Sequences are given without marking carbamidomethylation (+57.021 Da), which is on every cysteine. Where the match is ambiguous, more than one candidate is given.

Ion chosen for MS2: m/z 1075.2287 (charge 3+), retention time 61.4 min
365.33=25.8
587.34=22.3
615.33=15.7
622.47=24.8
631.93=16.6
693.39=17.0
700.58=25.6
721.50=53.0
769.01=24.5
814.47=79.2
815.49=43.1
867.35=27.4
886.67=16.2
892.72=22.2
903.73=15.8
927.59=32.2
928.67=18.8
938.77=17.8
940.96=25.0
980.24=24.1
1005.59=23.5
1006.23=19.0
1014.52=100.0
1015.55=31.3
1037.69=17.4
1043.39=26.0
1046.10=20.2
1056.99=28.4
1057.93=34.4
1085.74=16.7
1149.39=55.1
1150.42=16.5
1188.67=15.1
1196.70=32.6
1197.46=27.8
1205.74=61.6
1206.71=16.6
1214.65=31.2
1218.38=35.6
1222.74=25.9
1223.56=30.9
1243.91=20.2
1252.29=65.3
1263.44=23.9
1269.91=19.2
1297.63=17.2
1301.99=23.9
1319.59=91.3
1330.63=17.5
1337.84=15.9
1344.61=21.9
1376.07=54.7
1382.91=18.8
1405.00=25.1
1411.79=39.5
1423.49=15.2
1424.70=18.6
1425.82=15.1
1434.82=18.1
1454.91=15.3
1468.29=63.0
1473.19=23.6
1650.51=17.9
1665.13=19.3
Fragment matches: 587.34 (y5+) | 700.58 (y6+ +L) | 814.47 (y7+ +N) | 927.59 (y8+ +L) | 1014.52 (y9+ +S) | 1085.74 (y10+ +A) | 1214.65 (y11+ +E) | 1252.29 (y24++) | 1301.99 (y25++ +V) | 622.47 (b6+) | 721.50 (b7+ +V) | 1222.74 (b12+) | 769.01 (b16++) | 940.96 (b19++ +QSE) | 1005.59 (b20++ +E) | 1149.39 (b23++ +EAS) | 1205.74 (b24++ +L) | 1319.59 (b26++ +NL) | 1376.07 (b27++ +N) | 1411.79 (b28++ +A) | 1468.29 (b29++ +I) | 1196.70 (b24-H2O++ or y11-H2O+) | 815.49 (y7+ 13C) | 928.67 (y8+ 13C) | 1015.55 (y9+ 13C)
Matches:
1. RTVPPAVPGVTFLSGGQSEEEASLNLNAINR (99%)
PTMs: none; Molecular formula: C139H227N41O47; Bond coverage: 15 of 30; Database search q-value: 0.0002; Source protein: Fructose-bisphosphate aldolase C (Aldoc, P09117); Location: 259-289; Organism: Rattus norvegicus; Measured neutral mass: 3222.664 Da; Residues whose order the peaks leave open: R1-A6, P8-F12, L13-G16, Q17-E19, N30-R31

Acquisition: The sample was sourced from Rattus norvegicus. Recorded for this sample: strain: Brown Norway; material: retina. Digest: trypsin. Analysis was carried out on LTQ Orbitrap Velos. Fragments were measured at unit resolution, so match them within 0.5 m/z.